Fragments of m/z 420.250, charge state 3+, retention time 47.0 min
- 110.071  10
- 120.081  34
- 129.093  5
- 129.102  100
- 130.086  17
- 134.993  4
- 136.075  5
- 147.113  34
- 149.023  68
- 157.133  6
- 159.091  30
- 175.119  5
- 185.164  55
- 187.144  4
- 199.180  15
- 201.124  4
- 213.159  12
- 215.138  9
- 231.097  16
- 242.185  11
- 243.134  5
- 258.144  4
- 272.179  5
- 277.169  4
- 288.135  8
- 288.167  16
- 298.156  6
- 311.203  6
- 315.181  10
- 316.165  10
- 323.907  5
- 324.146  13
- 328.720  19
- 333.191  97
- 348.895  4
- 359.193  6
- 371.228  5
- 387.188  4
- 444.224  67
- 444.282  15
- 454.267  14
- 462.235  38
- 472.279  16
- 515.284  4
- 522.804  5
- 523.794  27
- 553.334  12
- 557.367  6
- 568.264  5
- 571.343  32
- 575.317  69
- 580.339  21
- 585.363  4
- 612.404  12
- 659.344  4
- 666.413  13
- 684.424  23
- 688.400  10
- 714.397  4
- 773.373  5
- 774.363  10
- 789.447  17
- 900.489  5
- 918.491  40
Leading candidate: VLKETLIEWK (very strong)
Modified residues: none
Calculated monoisotopic mass: 1257.7333 Da
Intensity explained: 70%
Cleavages seen: 9 of 9
Protein match: Putative RNA polymerase II subunit B1 CTD phosphatase RPAP2 (RPAP2, Q8IXW5)
Species: Homo sapiens
Observed mass: 1257.728 Da
Order not shown by the fragments: none
Ion assignments: y1+ 147.11 | y2+ 333.19 | y3+ 462.24 | y4+ 575.32 | y5+ 688.40 | y6+ 789.45 | y7+ 918.49 | y8++ 523.79 | y9++ 580.34 | b2+ 213.16 | b5+ 571.34 | b6+ 684.42 | y1-H2O+ 129.10 | y1-NH3+ 130.09 | y2-H2O+ 315.18 | y2-NH3+ 316.17 | y3-H2O+ 444.22 | y7-H2O+ 900.49 | y8-NH3++ 515.28 | b5-H2O+ 553.33 | b5-H2O++ 277.17 | b6-H2O+ 666.41 | a2+ 185.16 | internal TL-CO 187.14 | internal TL 215.14 | internal ET 231.10 | internal LK 242.19 | internal IE 243.13 | internal KE 258.14 | internal KET 359.19 | internal LKE 371.23 | W immonium 159.09

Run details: The analysed material came from Homo sapiens. Enzyme: trypsin. Fragmentation by HCD.